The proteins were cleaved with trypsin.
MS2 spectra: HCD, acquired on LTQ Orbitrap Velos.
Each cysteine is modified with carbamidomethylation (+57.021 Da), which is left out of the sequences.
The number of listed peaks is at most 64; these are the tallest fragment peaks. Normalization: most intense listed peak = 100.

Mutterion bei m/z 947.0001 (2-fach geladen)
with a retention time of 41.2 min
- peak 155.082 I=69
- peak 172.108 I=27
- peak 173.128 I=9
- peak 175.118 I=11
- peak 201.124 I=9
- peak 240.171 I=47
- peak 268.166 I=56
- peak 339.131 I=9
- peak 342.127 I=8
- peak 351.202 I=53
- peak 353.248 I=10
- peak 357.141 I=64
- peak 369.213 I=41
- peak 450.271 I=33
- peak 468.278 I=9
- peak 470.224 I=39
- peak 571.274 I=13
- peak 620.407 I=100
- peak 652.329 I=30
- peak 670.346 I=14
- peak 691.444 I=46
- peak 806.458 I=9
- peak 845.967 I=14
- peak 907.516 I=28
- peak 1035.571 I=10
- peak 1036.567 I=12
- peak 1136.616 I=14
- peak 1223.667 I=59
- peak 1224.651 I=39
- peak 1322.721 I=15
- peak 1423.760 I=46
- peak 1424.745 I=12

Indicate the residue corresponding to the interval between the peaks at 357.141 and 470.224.
The observed gap, 113.083, agrees with the residue mass of leucine or isoleucine (L/I), 113.084.

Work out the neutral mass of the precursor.
By the relation M = (m/z − 1.00728) × 2, M is 1891.986 Da.

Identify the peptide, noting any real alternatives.
#1 SDPGITVSTQTDAPGLTVK(+6) (confidence 0.99)

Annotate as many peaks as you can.
155.082 int PG, 173.128 int TV-CO, 201.124 int TV, 268.166 int PGI, 339.131 b4-H2O, 353.248 y3, 357.141 b4, 369.213 int PGIT, 468.278 int PGITV, 470.224 b5, 571.274 b6, 620.407 y6, 652.329 b7-H2O, 670.346 b7, 691.444 y7, 806.458 y8, 845.967 y17²⁺, 907.516 y9, 1035.571 y10, 1036.567 y10 13C, 1136.616 y11, 1223.667 y12, 1322.721 y13, 1423.760 y14

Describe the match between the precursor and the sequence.
Using the theoretical m/z of 946.9990, one obtains an error of +1.2 ppm.